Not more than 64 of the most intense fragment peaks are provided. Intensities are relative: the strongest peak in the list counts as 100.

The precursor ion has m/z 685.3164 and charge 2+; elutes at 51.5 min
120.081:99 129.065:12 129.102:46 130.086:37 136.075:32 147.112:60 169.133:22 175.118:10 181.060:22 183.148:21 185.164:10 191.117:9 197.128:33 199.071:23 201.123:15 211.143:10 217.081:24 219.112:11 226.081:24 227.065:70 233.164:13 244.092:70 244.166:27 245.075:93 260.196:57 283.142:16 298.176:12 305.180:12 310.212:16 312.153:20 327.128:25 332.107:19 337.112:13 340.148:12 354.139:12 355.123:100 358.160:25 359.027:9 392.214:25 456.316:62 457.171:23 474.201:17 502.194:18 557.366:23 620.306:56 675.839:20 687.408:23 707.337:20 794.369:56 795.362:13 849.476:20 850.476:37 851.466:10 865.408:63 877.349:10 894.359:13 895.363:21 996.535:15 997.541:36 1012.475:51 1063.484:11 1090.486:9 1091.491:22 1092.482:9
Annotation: 120.081 [imm F], 129.102 [y1-H2O], 130.086 [y1-NH3], 147.112 [y1], 217.081 [a2], 227.065 [b2-H2O], 245.075 [b2], 305.180 [y3], 340.148 [b3-H2O], 358.160 [b3], 392.214 [y4], 474.201 [int(PMSGT)], 620.306 [y6], 707.337 [y7], 794.369 [y8], 865.408 [y9], 1012.475 [y10]
Interpretation: EDIFASSPMSGTK
Confidence in the match: very high
Other contenders: none found
PTMs: none | Molecular formula: C58H92N14O22S | Calculated monoisotopic mass: 1368.6231 Da | Share of listed intensity explained: 42% | Cleavages seen: 9 of 12 | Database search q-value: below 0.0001 | Protein match: Tudor domain-containing protein 6 (Tdrd6, P61407) | Protein's organism: Mus musculus | Precursor neutral mass: 1368.618 Da

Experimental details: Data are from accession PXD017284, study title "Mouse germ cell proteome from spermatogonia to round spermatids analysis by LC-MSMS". The sample was obtained from Mus musculus. Sample details: material: male germ cells; time: round spermatids; fraction: fraction 1. The peptides result from digestion with trypsin. MS instrument: Q Exactive HF | fragmentation: HCD.